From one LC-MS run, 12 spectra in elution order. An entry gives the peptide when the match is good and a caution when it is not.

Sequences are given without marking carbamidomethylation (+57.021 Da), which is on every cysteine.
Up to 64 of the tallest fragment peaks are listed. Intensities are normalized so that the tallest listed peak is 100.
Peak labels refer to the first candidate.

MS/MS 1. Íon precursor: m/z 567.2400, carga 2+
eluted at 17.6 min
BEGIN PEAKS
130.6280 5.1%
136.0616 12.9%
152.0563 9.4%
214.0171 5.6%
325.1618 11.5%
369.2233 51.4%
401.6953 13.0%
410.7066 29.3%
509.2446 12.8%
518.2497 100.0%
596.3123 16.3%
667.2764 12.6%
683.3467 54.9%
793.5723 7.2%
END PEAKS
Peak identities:
  369.2233 y3
  596.3123 y6-H3PO4
  683.3467 y7-H3PO4
  410.7066 y8-H3PO4++
  667.2764 b8-H3PO4
  518.2497 prec-H3PO4++
Possible sequences:
* SGAHSSAS(ph)PPR [favoured]
* SGAHSS(ph)ASPPR [outside chance]
The doubt is over which residue is modified.
Observed mass: 1132.465 Da

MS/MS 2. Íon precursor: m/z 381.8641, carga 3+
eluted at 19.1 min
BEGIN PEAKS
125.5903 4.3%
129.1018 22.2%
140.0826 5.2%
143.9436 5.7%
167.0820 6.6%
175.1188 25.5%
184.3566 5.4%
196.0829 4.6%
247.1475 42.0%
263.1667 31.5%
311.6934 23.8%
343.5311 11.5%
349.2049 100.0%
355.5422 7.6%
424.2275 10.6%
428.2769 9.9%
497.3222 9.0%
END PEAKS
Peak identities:
  175.1188 y1
  428.2769 y3
  263.1667 y4++
  311.6934 y5++
  424.2275 b4-H3PO4
  349.2049 prec-H3PO4+++
Possible sequences:
* RTPS(ph)PPPRR [favoured]
* RT(ph)PSPPPRR [outside chance]
The doubt is over which residue is modified.
Observed mass: 1142.570 Da

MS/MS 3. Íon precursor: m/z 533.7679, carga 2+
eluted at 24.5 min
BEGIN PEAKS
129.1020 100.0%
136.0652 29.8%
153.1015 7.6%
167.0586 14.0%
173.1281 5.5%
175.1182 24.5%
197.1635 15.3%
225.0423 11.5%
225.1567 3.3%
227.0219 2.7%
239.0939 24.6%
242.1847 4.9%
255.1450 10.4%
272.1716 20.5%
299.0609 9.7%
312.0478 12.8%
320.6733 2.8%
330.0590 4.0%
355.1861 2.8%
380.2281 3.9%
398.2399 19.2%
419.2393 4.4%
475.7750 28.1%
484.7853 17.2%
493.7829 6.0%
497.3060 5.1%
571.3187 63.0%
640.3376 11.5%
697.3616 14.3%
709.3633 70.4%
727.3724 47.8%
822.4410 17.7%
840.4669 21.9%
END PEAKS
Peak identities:
  175.1182 y1
  272.1716 y2
  571.3187 y5
  242.1847 b2
  255.1450 y2-NH3
  640.3376 y6-H3PO4
  320.6733 y6-H3PO4++
  727.3724 y7-H3PO4
  840.4669 y8-H3PO4
  225.1567 b2-NH3
  398.2399 b4-H3PO4
  484.7853 prec-H3PO4++
Possible sequences:
* KLSS(ph)PTTPR [secure]
Precursor mass error: -0.7 ppm; Share of listed intensity explained: 39%; Observed mass: 1065.521 Da; Order taken from the database: K1-L2, S3-S4, P5-T7

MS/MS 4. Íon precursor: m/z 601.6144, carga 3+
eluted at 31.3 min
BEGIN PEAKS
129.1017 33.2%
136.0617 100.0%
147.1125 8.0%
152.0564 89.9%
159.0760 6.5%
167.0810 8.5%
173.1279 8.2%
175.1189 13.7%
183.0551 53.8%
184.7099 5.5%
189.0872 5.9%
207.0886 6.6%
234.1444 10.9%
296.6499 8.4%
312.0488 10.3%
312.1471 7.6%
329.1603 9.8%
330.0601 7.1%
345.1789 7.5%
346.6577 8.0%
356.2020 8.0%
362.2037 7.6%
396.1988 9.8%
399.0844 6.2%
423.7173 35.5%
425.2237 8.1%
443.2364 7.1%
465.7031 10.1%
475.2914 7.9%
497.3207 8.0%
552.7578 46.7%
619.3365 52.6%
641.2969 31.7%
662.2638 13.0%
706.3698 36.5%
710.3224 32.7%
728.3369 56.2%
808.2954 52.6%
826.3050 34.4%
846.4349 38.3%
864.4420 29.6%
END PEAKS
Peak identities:
  147.1125 y1
  234.1444 y2
  362.2037 y3
  475.2914 y4
  619.3365 y6
  706.3698 y7
  864.4420 y9
  356.2020 b3
  443.2364 b4
  826.3050 b7
  129.1017 y1-H2O
  345.1789 y3-NH3
  846.4349 y9-H2O
  423.7173 y9-H2O++
  425.2237 b4-H2O
  641.2969 b6-H3PO4
  728.3369 b7-H3PO4
  808.2954 b7-H2O
  159.0760 int(GT)
  189.0872 int(TS)
Possible sequences:
* RAQST(ph)DSLGTSGSLQSK [favoured]
* RAQS(ph)TDSLGTSGSLQSK [outside chance]
The doubt is over which residue is modified.
Observed mass: 1801.821 Da

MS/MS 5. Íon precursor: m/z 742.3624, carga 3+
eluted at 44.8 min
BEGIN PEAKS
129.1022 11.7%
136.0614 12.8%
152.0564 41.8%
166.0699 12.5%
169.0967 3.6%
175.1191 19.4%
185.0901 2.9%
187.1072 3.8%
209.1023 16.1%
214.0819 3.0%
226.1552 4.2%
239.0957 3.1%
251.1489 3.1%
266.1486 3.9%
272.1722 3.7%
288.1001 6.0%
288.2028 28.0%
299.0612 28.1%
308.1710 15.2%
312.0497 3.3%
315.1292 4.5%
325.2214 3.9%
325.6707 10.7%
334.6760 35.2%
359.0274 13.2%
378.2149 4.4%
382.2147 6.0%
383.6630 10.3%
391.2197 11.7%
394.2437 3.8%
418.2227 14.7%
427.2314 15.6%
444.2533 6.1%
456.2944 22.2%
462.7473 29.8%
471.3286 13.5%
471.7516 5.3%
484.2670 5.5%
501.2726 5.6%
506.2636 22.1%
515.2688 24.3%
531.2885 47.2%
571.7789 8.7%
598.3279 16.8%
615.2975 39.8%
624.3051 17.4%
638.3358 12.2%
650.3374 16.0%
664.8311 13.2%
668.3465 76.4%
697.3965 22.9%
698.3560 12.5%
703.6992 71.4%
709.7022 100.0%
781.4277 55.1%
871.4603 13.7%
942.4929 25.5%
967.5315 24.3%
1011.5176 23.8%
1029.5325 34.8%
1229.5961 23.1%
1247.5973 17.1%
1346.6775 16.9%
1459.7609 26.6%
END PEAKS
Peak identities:
  175.1191 y1
  288.2028 y2
  383.6630 y6++
  598.3279 b6
  697.3965 b7
  871.4603 b9
  942.4929 b10
  471.7516 b10++
  1029.5325 b11
  515.2688 b11++
  1247.5973 b13
  624.3051 b13++
  1346.6775 b14
  1459.7609 b15
  444.2533 y4-H3PO4
  531.2885 y5-H3PO4
  266.1486 y5-H3PO4++
  668.3465 y6-H3PO4
  334.6760 y6-H3PO4++
  781.4277 y7-H3PO4
  391.2197 y7-H3PO4++
  967.5315 y9-H3PO4
  484.2670 y9-H3PO4++
  427.2314 b9-H2O++
  462.7473 b10-H2O++
  1011.5176 b11-H2O
  506.2636 b11-H2O++
  571.7789 b12-H2O++
  1229.5961 b13-H2O
  615.2975 b13-H2O++
  664.8311 b14-H2O++
  709.7022 prec-H3PO4+++
  169.0967 int(SV-H2O)
  187.1072 int(SV)
  251.1489 int(LH)
Possible sequences:
* RPGTSVVSSASMSVLHSSS(ph)LR [uncertain]
* RPGTSVVSSASMSVLHSS(ph)SLR [uncertain]
* RPGTSVVSSASMSVLHS(ph)SSLR [outside chance]
The doubt is over which residue is modified.
Observed mass: 2224.065 Da

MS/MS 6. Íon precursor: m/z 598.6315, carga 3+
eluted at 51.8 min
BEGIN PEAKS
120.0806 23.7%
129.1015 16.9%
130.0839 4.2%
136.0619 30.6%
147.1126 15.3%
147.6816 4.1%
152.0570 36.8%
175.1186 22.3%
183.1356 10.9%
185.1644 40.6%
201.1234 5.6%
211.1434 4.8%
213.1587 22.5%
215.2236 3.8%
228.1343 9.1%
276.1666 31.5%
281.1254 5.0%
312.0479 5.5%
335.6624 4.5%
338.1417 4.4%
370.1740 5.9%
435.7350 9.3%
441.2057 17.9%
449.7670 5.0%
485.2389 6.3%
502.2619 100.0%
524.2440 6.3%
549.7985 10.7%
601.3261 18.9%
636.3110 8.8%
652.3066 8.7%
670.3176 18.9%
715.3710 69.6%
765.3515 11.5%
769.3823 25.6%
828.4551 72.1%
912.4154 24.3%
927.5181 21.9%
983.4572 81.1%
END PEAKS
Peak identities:
  175.1186 y1
  276.1666 y2
  502.2619 y4
  601.3261 y5
  715.3710 y6
  828.4551 y7
  927.5181 y8
  485.2389 y4-NH3
  370.1740 b4-H3PO4
  441.2057 b5-H3PO4
  670.3176 b7-H3PO4
  769.3823 b8-H3PO4
  185.1644 int(VL-CO)
  213.1587 int(VL)
  228.1343 int(QV)
Possible sequences:
* S(ph)TQAATQVVLNVPETR [favoured]
* ST(ph)QAATQVVLNVPETR [outside chance]
The doubt is over which residue is modified.
Observed mass: 1792.873 Da

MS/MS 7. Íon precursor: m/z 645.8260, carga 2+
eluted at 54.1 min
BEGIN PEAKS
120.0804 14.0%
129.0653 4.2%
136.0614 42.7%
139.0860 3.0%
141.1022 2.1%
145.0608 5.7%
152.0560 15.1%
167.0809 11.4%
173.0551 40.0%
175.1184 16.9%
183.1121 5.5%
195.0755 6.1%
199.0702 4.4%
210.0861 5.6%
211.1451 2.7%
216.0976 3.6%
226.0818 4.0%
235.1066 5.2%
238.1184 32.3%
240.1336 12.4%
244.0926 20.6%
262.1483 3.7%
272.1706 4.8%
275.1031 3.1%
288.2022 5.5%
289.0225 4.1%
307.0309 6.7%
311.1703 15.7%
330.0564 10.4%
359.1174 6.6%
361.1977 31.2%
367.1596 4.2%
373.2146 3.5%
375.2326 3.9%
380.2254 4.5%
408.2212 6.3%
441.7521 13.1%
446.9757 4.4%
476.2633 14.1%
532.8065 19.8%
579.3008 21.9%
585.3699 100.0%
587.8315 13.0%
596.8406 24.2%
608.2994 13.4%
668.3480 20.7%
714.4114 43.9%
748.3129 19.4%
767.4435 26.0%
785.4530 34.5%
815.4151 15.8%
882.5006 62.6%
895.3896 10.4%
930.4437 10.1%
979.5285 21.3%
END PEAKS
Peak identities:
  175.1184 y1
  262.1483 y2
  375.2326 y3
  585.3699 y5
  714.4114 y6
  785.4530 y7
  882.5006 y8
  441.7521 y8++
  129.0653 b2
  767.4435 y7-H2O
  476.2633 y9-H3PO4++
  532.8065 y10-H3PO4++
  311.1703 b4-H3PO4
  408.2212 b5-H3PO4
  608.2994 b7-H3PO4
  596.8406 prec-H3PO4++
  211.1451 int(PL)
Possible sequences:
* AGLS(ph)PAEPLLSR [secure]
Precursor mass error: -0.5 ppm; Share of listed intensity explained: 47%; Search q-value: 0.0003; Observed mass: 1289.637 Da; Order taken from the database: A1-G2, L3-S4, P8-L9

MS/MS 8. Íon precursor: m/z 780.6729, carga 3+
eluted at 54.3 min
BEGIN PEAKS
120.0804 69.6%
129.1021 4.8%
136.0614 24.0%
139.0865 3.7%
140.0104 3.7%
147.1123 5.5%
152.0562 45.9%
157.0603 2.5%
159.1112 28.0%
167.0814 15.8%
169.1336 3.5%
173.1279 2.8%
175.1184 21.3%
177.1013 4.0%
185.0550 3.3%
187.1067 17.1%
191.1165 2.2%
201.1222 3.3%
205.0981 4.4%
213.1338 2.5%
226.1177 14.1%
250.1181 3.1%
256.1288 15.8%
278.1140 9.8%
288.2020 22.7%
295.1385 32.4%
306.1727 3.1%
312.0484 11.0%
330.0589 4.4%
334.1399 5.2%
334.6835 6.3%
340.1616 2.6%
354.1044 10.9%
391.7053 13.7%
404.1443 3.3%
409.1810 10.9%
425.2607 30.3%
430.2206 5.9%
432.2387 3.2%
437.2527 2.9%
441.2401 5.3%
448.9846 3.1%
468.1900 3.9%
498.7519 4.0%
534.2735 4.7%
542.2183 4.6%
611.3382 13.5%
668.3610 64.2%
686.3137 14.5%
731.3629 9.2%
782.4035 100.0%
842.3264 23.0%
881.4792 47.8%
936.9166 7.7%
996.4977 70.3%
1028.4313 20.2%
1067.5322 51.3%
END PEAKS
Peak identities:
  175.1184 y1
  288.2020 y2
  425.2607 y3
  213.1338 y3++
  611.3382 y4
  306.1727 y4++
  668.3610 y5
  334.6835 y5++
  782.4035 y6
  391.7053 y6++
  881.4792 y7
  441.2401 y7++
  996.4977 y8
  498.7519 y8++
  1067.5322 y9
  534.2735 y9++
  187.1067 b2
  354.1044 b3
  936.9166 y17-NH3++
  256.1288 b3-H3PO4
  1028.4313 b11-H3PO4
  159.1112 a2
  177.1013 int(GF-CO)
  205.0981 int(GF)
  226.1177 int(PQ)
  334.1399 int(FAD)
  340.1616 int(PQN)
  542.2183 int(PQNSD)
  120.0804 immonium F
Possible sequences:
* SVS(ph)PQNSDSSGFADVNGWHLR [probable]
Precursor mass error: +0.0 ppm; Share of listed intensity explained: 72%; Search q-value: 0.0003; Observed mass: 2338.997 Da; Order taken from the database: S1-V2, P4-F12

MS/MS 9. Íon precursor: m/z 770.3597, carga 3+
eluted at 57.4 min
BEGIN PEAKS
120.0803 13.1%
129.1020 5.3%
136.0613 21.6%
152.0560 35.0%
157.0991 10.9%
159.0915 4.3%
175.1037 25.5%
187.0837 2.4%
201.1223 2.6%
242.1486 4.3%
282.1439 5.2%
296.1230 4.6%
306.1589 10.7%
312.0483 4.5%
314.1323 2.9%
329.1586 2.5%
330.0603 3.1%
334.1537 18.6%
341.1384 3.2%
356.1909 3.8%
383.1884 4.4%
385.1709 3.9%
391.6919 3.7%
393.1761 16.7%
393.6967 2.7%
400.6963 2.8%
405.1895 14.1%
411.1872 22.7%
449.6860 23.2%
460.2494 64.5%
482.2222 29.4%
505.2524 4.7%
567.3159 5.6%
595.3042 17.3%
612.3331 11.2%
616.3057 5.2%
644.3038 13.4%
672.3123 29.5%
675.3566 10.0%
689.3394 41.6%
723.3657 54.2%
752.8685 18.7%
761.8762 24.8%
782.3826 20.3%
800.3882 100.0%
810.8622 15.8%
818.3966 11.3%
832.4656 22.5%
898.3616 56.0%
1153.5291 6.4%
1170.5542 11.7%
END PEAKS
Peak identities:
  460.2494 y4
  898.3616 y8
  449.6860 y8++
  810.8622 y15++
  334.1537 b2
  405.1895 b3
  689.3394 b6
  1170.5542 b11
  616.3057 y6-H3PO4
  800.3882 y8-H3PO4
  400.6963 y8-H3PO4++
  761.8762 y15-H3PO4++
  672.3123 b6-NH3
  1153.5291 b11-NH3
  306.1589 a2
  242.1486 int(LQ)
  282.1439 int(PPS)
  296.1230 int(PSE-H2O)
  314.1323 int(PSE)
  329.1586 int(WAA)
  356.1909 int(AANV)
  385.1709 int(PSEA)
  411.1872 int(PPSE)
  482.2222 int(PPSEA)
  595.3042 int(PPSEAL)
  120.0803 immonium F
  159.0915 immonium W
Possible sequences:
* FWAANVPPSEALQPSSS(ph)PSTR [favoured]
* FWAANVPPSEALQPSS(ph)SPSTR [outside chance]
The doubt is over which residue is modified.
Observed mass: 2308.057 Da

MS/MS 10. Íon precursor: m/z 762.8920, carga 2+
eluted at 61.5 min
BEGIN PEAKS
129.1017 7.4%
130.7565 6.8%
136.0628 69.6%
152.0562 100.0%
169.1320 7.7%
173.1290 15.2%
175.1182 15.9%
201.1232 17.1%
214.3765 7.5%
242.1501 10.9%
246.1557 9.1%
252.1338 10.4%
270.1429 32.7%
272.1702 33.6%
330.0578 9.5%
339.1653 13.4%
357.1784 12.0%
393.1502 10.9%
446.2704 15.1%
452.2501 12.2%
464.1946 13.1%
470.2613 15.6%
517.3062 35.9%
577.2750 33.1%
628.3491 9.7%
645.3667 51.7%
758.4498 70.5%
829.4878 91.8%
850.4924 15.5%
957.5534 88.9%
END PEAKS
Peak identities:
  175.1182 y1
  246.1557 y2
  446.2704 y4
  517.3062 y5
  645.3667 y6
  758.4498 y7
  829.4878 y8
  957.5534 y9
  201.1232 b2
  270.1429 b3-H3PO4
  357.1784 b4-H3PO4
  470.2613 b5-H3PO4
  173.1290 a2
  242.1501 int(LQ)
Possible sequences:
* SLS(ph)SLQALQATVAR [favoured]
* SLSS(ph)LQALQATVAR [outside chance]
The doubt is over which residue is modified.
Observed mass: 1523.769 Da

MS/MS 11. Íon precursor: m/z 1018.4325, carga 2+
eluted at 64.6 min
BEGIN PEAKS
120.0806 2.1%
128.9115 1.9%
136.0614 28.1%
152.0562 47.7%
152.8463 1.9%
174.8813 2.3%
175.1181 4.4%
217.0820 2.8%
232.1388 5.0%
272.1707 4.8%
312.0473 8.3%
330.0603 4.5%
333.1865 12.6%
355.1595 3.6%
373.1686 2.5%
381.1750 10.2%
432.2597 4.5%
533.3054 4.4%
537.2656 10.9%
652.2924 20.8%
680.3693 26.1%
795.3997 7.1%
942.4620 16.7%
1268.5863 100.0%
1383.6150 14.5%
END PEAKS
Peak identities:
  175.1181 y1
  232.1388 y2
  333.1865 y3
  432.2597 y4
  533.3054 y5
  680.3693 y6
  795.3997 y7
  942.4620 y8
  1268.5863 y11
  1383.6150 y12
  373.1686 b4
  355.1595 b4-H2O
  217.0820 int(DT)
  120.0806 immonium F
Possible sequences:
* VGDTS(ph)LDPNDFDFTVTGR [probable]
* VGDT(ph)SLDPNDFDFTVTGR [outside chance]
The doubt is over which residue is modified.
Precursor mass error: -3.3 ppm; Share of listed intensity explained: 59%; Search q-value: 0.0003; Observed mass: 2034.850 Da; Order taken from the database: V1-T4, S5-L6, P8-D10

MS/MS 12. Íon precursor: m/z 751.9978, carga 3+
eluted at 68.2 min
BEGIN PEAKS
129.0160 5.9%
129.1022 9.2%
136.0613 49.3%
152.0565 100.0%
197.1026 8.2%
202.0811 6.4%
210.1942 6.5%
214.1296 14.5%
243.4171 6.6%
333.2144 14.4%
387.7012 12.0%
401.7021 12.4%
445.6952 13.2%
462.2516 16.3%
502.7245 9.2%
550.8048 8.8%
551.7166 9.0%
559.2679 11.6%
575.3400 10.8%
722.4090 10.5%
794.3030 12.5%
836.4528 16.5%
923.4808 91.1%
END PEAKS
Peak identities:
  333.2144 y3
  462.2516 y4
  575.3400 y5
  722.4090 y6
  836.4528 y7
  923.4808 y8
  214.1296 b2
  129.1022 y1-H2O
  197.1026 b2-NH3
  202.0811 int(SN)
Possible sequences:
* GRPGS(ph)GTS(ph)GVDSLSNFIESVK [outside chance]
* GRPGSGTS(ph)GVDS(ph)LSNFIESVK [outside chance]
* GRPGS(ph)GTSGVDS(ph)LSNFIESVK [outside chance]
* GRPGSGT(ph)S(ph)GVDSLSNFIESVK [outside chance]
The doubt is over which residue is modified.
Observed mass: 2252.972 Da

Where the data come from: The sample originates from Homo sapiens. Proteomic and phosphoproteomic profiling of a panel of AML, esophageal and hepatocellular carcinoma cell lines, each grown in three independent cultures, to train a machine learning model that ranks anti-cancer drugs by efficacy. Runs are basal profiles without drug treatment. The sample: material: cancer cell line. Digestion enzyme: trypsin. Data acquired on Q Exactive Plus.